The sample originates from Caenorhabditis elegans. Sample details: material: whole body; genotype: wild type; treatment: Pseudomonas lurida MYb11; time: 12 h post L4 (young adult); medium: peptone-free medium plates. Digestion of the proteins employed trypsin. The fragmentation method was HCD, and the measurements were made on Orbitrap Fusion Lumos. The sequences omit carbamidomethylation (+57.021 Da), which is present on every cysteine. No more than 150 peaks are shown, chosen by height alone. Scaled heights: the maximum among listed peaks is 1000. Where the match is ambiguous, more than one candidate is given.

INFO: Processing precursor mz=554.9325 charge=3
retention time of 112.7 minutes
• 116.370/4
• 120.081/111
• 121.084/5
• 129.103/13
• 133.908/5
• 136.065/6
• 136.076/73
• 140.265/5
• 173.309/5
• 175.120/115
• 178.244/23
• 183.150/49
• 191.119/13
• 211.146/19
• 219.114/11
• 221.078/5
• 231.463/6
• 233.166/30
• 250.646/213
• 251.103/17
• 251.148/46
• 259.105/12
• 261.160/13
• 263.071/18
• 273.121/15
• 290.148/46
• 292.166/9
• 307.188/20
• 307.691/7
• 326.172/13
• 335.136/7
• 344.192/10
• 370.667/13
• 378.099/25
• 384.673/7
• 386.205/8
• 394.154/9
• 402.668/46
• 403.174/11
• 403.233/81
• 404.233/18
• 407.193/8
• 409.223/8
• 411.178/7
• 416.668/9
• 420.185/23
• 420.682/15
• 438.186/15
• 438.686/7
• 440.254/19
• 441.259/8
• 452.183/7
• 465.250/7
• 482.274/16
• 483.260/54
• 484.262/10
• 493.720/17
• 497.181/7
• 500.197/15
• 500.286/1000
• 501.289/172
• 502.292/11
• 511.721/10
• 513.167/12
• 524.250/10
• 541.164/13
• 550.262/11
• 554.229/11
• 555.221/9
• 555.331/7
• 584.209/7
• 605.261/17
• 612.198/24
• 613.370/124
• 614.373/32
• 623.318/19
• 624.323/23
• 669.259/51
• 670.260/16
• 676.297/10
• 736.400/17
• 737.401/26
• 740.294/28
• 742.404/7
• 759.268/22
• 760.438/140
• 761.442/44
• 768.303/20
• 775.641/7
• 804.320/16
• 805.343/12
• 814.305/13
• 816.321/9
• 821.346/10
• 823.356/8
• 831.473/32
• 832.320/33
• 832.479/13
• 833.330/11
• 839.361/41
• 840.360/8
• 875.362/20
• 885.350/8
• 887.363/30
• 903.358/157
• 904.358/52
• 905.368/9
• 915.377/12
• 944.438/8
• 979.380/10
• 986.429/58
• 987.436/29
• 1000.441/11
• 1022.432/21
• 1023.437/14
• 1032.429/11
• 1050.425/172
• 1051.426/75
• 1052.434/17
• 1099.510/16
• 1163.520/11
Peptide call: YKDM[Oxidation]DYAFLPIDR, 99%
Molecular formula: C76H111N17O23S | Theoretical neutral mass: 1661.7759 Da | Mass error: -0.2 ppm | Matched intensity: 82% | Bond coverage: 10 of 12 | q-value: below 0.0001 | Source protein: Vitellogenin-2 (vit-2, P05690) | Position in protein: 776-788 | Protein's organism: Caenorhabditis elegans | Observed mass: 1661.776 Da | Order not shown by the fragments: Y1-K2, M4-D5
Labelled peaks: 175.12 [y1], 290.15 [y2], 403.23 [y3], 500.29 [y4], 250.65 [y4^2+], 613.37 [y5], 307.19 [y5^2+], 760.44 [y6], 831.47 [y7], 292.17 [b2], 407.19 [b3], 669.26 [b5], 335.14 [b5^2+], 832.32 [b6], 416.67 [b6^2+], 903.36 [b7], 452.18 [b7^2+], 1050.43 [b8], 1163.52 [b9], 273.12 [y2-17], 386.21 [y3-17], 482.27 [y4-18], 483.26 [y4-17], 605.26 [b5-64], 814.31 [b6-18], 839.36 [b7-64], 885.35 [b7-18], 986.43 [b8-64], 1032.43 [b8-18], 1099.51 [b9-64], 875.36 [a7], 1022.43 [a8], 183.15 [internal-LP-28], 191.12 [internal-AF-28], 211.15 [internal-LP], 219.11 [internal-AF], 233.17 [internal-FL-28], 261.16 [internal-FL], 263.07 [internal-DM[Oxidation]], 326.17 [internal-PID], 378.10 [internal-DM[Oxidation]D], 541.16 [internal-DM[Oxidation]DY], 120.08 [imm(F)], 136.08 [imm(Y)], 121.08 [imm(F) M+1], 251.15 [y4^2+ M+1], 307.69 [y5^2+ M+1], 404.23 [y3 M+1], 484.26 [y4-17 M+1], 501.29 [y4 M+1], 502.29 [y4 M+2], 614.37 [y5 M+1], 670.26 [b5 M+1], 761.44 [y6 M+1], 832.48 [y7 M+1], 833.33 [b6 M+1], 840.36 [b7-64 M+1], 904.36 [b7 M+1], 905.37 [b7 M+2], 987.44 [b8-64 M+1], 1023.44 [a8 M+1], 1051.43 [b8 M+1], 1052.43 [b8 M+2]